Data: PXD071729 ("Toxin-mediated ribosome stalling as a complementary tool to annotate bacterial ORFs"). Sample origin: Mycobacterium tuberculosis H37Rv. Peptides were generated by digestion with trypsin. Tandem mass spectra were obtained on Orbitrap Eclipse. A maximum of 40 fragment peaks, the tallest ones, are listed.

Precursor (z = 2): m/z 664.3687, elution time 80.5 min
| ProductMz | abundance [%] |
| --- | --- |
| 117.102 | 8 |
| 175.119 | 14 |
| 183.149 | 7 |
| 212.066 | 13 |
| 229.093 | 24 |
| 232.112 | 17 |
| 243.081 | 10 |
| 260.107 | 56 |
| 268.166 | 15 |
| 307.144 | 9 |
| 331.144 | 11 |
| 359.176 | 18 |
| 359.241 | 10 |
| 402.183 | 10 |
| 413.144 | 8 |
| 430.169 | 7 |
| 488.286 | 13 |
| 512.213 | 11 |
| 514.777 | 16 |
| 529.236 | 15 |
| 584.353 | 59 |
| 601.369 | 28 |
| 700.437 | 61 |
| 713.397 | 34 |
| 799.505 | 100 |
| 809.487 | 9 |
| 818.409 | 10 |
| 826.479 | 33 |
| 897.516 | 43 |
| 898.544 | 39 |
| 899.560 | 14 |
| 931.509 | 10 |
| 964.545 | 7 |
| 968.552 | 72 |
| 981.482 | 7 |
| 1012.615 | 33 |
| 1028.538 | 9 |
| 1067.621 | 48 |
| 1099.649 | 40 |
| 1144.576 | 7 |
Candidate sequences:
1. NNSNVVVIEALR (prob. 99%)
Modified residues: none
Calculated monoisotopic mass: 1326.7256 Da
Mass error: -2.0 ppm
Explained intensity: 39%
Backbone bonds with an ion: 9 of 11
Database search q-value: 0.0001
Measured neutral mass: 1326.723 Da
Order not fixed by the main ion series: A10-L11
Ion assignments:
175.119  y1
359.241  y3
488.286  y4
601.369  y5
700.437  y6
799.505  y7
1012.615  y9
1099.649  y10
229.093  b2
430.169  b4
529.236  b5
212.066  b2-NH3
413.144  b4-NH3
512.213  b5-NH3
Probable co-eluting peptide: VC(cam)VAALEPAAGLR, charge 2, m/z 663.86; its peaks: b2 260.107, b3 359.176, y6 584.353, y7 713.397, y8 826.479, y9 897.516, y10 968.552, y11 1067.621